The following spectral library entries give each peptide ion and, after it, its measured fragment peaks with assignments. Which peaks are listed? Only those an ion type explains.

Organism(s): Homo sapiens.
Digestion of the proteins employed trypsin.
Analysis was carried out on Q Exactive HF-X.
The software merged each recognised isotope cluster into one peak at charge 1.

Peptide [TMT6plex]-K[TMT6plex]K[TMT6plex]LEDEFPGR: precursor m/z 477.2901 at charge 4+
102.05 <0.137> (immonium E)
112.09 <0.155> (immonium R-17)
120.08 <0.817> (immonium F)
158.09 <0.180> (y1-17)
175.12 <0.985> (y1)
230.17 <1.000> (intact tag)
232.14 <0.101> (y2)
312.17 <0.132> (y3-17)
329.19 <0.169> (y3)
559.43 <0.245> (a1)
587.43 <0.127> (b1)
605.31 <0.184> (y5)
1301.84 <0.607> (b5)
1402.89 <0.128> (a6)
1430.89 <0.135> (b6)
1577.95 <0.139> (b7)
ID confidence: confident

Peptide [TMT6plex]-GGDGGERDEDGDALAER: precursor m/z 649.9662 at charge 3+
102.05 <0.125> (immonium E)
112.09 <0.091> (immonium R-17)
158.09 <0.109> (y1-17)
173.09 <0.056> (internal AE-28)
175.12 <0.743> (y1)
201.09 <0.077> (internal AE)
230.17 <0.412> (intact tag)
287.14 <0.065> (y2-17)
358.17 <0.121> (y3-17)
375.20 <0.086> (y3)
459.24 <0.501> (b3)
516.26 <0.088> (b4)
559.32 <0.567> (y5)
573.28 <0.184> (b5)
702.33 <0.144> (b6)
731.37 <0.423> (y7)
846.40 <0.141> (y8)
858.43 <0.053> (b7)
956.43 <0.041> (b8-17)
957.43 <0.062> (y9-18)
973.46 <0.162> (b8)
975.44 <0.051> (y9)
976.44 <0.055> (y9 13C)
1074.50 <0.084> (a9)
1090.47 <0.130> (y10)
1102.50 <0.100> (b9)
1217.52 <0.522> (b10)
1246.56 <0.096> (y11)
1389.57 <1.000> (b12)
1432.62 <0.045> (y13)
1460.61 <0.483> (b13)
1489.65 <0.666> (y14)
1545.70 <0.130> (a14)
1573.69 <0.241> (b14)
1644.73 <0.130> (b15)
ID confidence: confident

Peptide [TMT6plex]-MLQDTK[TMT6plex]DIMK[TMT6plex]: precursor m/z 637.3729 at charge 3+
101.07 <0.041> (immonium Q)
230.17 <1.000> (intact tag)
333.22 <0.085> (a1)
361.21 <0.169> (b1)
376.28 <0.434> (y1)
474.29 <0.061> (b2)
507.32 <0.081> (y2)
620.40 <0.116> (y3)
717.38 <0.148> (b4)
735.43 <0.044> (y4)
1193.73 <0.243> (y6)
1290.71 <0.231> (b7)
1436.82 <0.054> (y8)
1549.91 <0.076> (y9)
1910.11 <0.706> (p)
ID confidence: confident

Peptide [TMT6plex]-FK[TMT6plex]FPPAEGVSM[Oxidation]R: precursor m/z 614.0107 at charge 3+
158.09 <0.067> (y1-17)
175.12 <0.238> (y1)
230.17 <1.000> (intact tag)
377.24 <0.079> (b1)
501.28 <0.105> (y5-64)
706.50 <0.155> (a2)
734.50 <0.239> (b2)
798.41 <0.183> (y8-64)
853.57 <0.566> (a3)
881.57 <0.508> (b3)
895.46 <0.236> (y9-64)
978.62 <0.077> (b4)
1146.71 <0.115> (b6)
1247.75 <0.061> (a7)
1275.75 <0.088> (b7)
1332.77 <0.260> (b8)
1399.79 <0.069> (y11-64)
1403.85 <0.080> (a9)
1431.84 <0.068> (b9)
ID confidence: confident

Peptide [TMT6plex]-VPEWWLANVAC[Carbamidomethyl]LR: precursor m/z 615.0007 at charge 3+
102.05 <0.036> (immonium E)
157.13 <0.034> (internal LA-28)
158.09 <0.045> (y1-17)
159.09 <1.000> (immonium W)
175.12 <0.204> (y1)
185.13 <0.027> (internal LA)
186.09 <0.060> (internal AN)
199.11 <0.028> (internal PE-28)
227.10 <0.067> (internal PE)
230.17 <0.399> (intact tag)
232.08 <0.044> (internal AC[Carbamidomethyl])
271.18 <0.050> (y2-17)
285.16 <0.033> (internal ANV)
288.20 <0.029> (y2)
299.17 <0.045> (internal LAN)
301.24 <0.100> (a1)
329.24 <0.473> (b1)
413.18 <0.027> (internal PEW)
431.21 <0.037> (y3-17)
448.23 <0.039> (y3)
519.27 <0.254> (y4)
527.34 <0.032> (a3)
555.33 <0.405> (b3)
618.34 <0.092> (y5)
713.42 <0.157> (a4)
732.38 <0.227> (y6)
741.41 <0.538> (b4)
786.40 <0.031> (y7-17)
803.42 <0.381> (y7)
899.50 <0.099> (a5)
916.50 <0.170> (y8)
927.49 <0.199> (b5)
ID confidence: confident